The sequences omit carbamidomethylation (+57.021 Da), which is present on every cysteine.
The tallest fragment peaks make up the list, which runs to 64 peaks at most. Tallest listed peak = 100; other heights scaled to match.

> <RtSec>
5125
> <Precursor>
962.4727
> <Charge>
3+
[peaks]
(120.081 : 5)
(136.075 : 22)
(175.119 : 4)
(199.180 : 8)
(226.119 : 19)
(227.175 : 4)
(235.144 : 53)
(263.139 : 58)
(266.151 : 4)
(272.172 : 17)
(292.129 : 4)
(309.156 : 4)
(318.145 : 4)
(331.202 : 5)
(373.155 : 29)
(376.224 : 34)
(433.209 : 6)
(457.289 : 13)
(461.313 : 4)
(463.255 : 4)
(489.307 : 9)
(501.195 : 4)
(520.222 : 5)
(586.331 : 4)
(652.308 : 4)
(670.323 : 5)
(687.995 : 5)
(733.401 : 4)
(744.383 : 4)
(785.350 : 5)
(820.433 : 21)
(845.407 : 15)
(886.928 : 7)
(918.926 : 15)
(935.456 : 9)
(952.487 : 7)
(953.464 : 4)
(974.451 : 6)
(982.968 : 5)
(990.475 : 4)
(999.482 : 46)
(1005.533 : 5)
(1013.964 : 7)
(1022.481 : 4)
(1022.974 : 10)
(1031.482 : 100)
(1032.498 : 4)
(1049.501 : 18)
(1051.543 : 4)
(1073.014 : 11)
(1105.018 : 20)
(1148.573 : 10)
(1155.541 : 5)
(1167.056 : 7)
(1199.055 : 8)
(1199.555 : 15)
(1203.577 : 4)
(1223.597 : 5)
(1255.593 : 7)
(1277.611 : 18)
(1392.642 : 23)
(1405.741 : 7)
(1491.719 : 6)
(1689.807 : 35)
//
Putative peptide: YVILSTFPQM[+15.9949]PTVDEVNDSFEGKPR (99%)
PTMs: oxidation on M10; Theoretical neutral mass: 2884.3953 Da; Precursor error: +0.3 ppm; Explained intensity: 88%; Cleavages seen: 20 of 24; Source protein: adenylate kinase (KIW84_010529, A0A9D5BE43); Protein's organism: Pisum sativum; Residues the ladder does not order: Y1-V2, P8-Q9, P11-T12, G22-K23
Peak assignments: imm F at 120.081; imm Y at 136.075; y1 at 175.119; internal-IL-28 at 199.180; internal-PQ at 226.119; internal-IL at 227.175; a2 at 235.144; b2 at 263.139; y2 at 272.172; internal-PQM[+15.9949] at 373.155; b3 at 376.224; internal-STFP at 433.209; y4 at 457.289; a4 at 461.313; b4 at 489.307; internal-FPQM[+15.9949] at 520.222; y5 at 586.331; internal-PQM[+15.9949]PTV at 670.323; y6 at 733.401; y7 at 820.433; y15^2+ at 845.407; y16-64^2+ at 886.928; y16^2+ at 918.926; y8 at 935.456; y17-17^2+ at 974.451; y18-64^2+ at 999.482; y18-18^2+ at 1022.481; y18-17^2+ at 1022.974; y18^2+ at 1031.482; y9 at 1049.501; y19-64^2+ at 1073.014; y19^2+ at 1105.018; y10 at 1148.573; y20^2+ at 1155.541; y21-64^2+ at 1167.056; y21^2+ at 1199.055; y21^2+ M+1 at 1199.555; y22-64^2+ at 1223.597; y22^2+ at 1255.593; y11 at 1277.611; y12 at 1392.642; y13 at 1491.719; y15 at 1689.807

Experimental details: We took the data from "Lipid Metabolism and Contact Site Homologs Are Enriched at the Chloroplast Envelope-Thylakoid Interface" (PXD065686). Species: Lathyrus oleraceus. The sample: material: chloroplast membrane fraction; extract: sucrose gradient membrane fraction, in-gel tryptic digest. The digest was prepared with trypsin. MS/MS acquired on Orbitrap Eclipse.